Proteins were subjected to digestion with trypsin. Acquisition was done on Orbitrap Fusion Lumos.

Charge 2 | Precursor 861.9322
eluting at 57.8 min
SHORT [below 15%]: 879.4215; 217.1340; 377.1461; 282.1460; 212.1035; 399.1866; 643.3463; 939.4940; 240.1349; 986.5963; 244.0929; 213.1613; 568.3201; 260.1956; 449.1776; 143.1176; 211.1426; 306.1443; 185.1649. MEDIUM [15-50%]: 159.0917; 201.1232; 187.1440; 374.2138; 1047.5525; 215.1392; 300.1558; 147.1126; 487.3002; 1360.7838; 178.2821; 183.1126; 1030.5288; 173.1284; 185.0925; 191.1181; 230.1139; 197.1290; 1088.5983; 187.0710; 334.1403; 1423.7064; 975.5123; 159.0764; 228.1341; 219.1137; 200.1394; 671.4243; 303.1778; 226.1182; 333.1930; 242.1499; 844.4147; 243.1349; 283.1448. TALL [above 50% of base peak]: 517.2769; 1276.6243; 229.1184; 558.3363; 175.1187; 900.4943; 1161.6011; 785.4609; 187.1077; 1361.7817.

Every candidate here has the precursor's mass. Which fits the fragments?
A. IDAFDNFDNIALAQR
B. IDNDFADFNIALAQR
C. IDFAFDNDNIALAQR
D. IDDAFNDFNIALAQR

The peptide is IDAFDNFDNIALAQR (A). Matched ions (b and y): 14 for A, 9 for B, 10 for C and 10 for D.

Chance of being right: 99%
Ions assigned: 159.08 is int DA-CO, 175.12 is y_1, 187.07 is int DA, 191.12 is int AF-CO, 200.14 is int NI-CO, 201.12 is a_2, 219.11 is int AF, 228.13 is int NI, 229.12 is b_2, 282.15 is b_3-H2O, 300.16 is b_3, 303.18 is y_2, 334.14 is int DAF, 374.21 is y_3, 377.15 is int FDN, 487.30 is y_4, 558.34 is y_5, 671.42 is y_6, 785.46 is y_7, 900.49 is y_8, 1030.53 is y_9-NH3, 1047.55 is y_9, 1161.60 is y_10, 1276.62 is y_11, 1423.71 is y_12